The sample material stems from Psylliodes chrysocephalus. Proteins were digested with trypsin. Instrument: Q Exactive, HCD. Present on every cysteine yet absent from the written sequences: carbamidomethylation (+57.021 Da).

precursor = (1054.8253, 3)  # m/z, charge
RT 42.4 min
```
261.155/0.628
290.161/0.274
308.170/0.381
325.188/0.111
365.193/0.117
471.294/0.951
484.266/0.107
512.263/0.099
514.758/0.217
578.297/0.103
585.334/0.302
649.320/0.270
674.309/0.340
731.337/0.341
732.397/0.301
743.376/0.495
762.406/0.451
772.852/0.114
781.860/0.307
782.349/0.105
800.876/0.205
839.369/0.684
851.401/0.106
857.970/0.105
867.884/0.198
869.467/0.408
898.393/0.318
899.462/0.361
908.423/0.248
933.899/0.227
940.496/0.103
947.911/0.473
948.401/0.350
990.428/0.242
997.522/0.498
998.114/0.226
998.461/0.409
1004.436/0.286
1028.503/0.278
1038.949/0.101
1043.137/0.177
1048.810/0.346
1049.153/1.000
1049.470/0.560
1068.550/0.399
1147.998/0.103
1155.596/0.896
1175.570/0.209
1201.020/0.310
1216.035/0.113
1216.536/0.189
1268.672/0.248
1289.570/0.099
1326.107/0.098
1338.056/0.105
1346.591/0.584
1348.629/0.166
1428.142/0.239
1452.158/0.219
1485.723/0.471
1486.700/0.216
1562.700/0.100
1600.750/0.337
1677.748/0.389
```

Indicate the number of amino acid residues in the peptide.
The peptide has 29 residues.

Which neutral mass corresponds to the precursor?
In daltons, 3161.454, from (m/z − 1.00728) × 3.

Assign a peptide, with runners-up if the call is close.
1. GLHGFHIHEFGDNTN[+0.9840]GCISAGAHFNPLNK	99%

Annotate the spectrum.
precursor-NH3+++ at 1049.153, y4 at 471.294, y11 at 1155.596, b15++ at 839.369, y2 at 261.155, b25++ at 1346.591, y9 at 997.522, y14++ at 743.376, b17++ at 947.911, y14 at 1485.723, b7 at 762.406, y7 at 869.467, y10 at 1068.550, b15 at 1677.748, b3 at 308.170, b8 at 899.462, precursor-H2O+++ at 1048.810, b13++ at 731.337, b12++ at 674.309, y15 at 1600.750, y22++ at 1201.020, b14++ at 781.860, y5 at 585.334, y6 at 732.397, b18++ at 1004.436, b9 at 1028.503, b3-H2O at 290.161, b6 at 649.320, y17++ at 908.423, y12 at 1268.672, y26++ at 1428.142, y27+++ at 998.114, b9++ at 514.758, b10 at 1175.570, y15++ at 800.876, b16++ at 867.884, b23++ 13C at 1216.536, b4 at 365.193, b14-H2O++ at 772.852, b23++ at 1216.035, internal NPL at 325.188, a5 at 484.266, y16++ at 851.401, b25-NH3++ at 1338.056, y8 at 940.496, y11++ at 578.297, b19-H2O++ at 1038.949, b14 at 1562.700, b5 at 512.263, b24++ at 1289.570, y24++ at 1326.107